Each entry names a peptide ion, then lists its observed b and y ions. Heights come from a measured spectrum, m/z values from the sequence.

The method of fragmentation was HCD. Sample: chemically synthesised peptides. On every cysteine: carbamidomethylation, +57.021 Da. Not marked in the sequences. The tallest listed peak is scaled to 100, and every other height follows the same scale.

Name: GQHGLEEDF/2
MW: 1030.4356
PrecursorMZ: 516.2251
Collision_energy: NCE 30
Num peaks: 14
166.09 100 y(1)
186.09 1 b(2)
281.11 42 y(2)
311.65 2 b(6)^2
323.15 15 b(3)
376.17 5 b(7)^2
380.17 15 b(4)
410.16 1 y(3)
433.69 9 b(8)^2
493.25 25 b(5)
622.29 37 b(6)
751.34 30 b(7)
846.36 1 y(7)
866.36 50 b(8)

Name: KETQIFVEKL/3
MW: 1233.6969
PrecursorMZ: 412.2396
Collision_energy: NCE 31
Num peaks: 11
132.10 100 y(1)
258.14 27 b(2)
260.20 59 y(2)
318.19 5 y(5)^2
389.24 27 y(3)
487.25 39 b(4)
488.26 5 b(8)^2
488.31 36 y(4)
600.34 23 b(5)
635.38 25 y(5)
747.40 5 b(6)

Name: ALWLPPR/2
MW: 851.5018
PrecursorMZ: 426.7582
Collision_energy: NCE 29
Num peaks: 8
175.12 15 y(1)
185.13 12 b(2)
272.17 30 y(2)
369.22 100 y(3)
371.21 11 b(3)
482.31 46 y(4)
484.29 1 b(4)
668.39 60 y(5)

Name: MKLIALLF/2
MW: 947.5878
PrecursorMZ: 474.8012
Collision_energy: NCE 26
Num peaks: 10
166.09 75 y(1)
260.14 5 b(2)
279.17 38 y(2)
335.72 6 b(6)^2
373.23 7 b(3)
392.25 4 y(3)
486.31 10 b(4)
557.35 17 b(5)
670.43 100 b(6)
783.52 46 b(7)

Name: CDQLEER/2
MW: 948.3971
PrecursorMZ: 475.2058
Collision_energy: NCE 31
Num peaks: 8
175.12 76 y(1)
276.06 60 b(2)
304.16 71 y(2)
404.12 41 b(3)
433.20 94 y(3)
546.29 100 y(4)
674.35 94 y(5)
789.37 69 y(6)

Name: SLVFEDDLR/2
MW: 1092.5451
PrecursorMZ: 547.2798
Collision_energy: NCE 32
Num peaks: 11
175.12 7 y(1)
201.12 86 b(2)
288.20 50 y(2)
300.19 16 b(3)
397.69 3 y(6)^2
403.23 10 y(3)
447.22 1 y(7)^2
518.26 14 y(4)
647.30 39 y(5)
794.37 100 y(6)
893.44 55 y(7)

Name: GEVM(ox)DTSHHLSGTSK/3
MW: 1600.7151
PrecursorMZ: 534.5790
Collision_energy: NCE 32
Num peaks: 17
147.11 14 y(1)
187.07 52 b(2)
234.14 10 y(2)
286.14 12 b(3)
365.20 13 y(7)^2
392.21 4 y(4)
433.73 8 y(8)^2
477.24 11 y(9)^2
479.25 15 y(5)
527.77 21 y(10)^2
585.28 69 y(11)^2
592.33 13 y(6)
658.80 100 y(12)^2
708.33 63 y(13)^2
729.39 16 y(7)
866.45 3 y(8)
1169.55 4 y(11)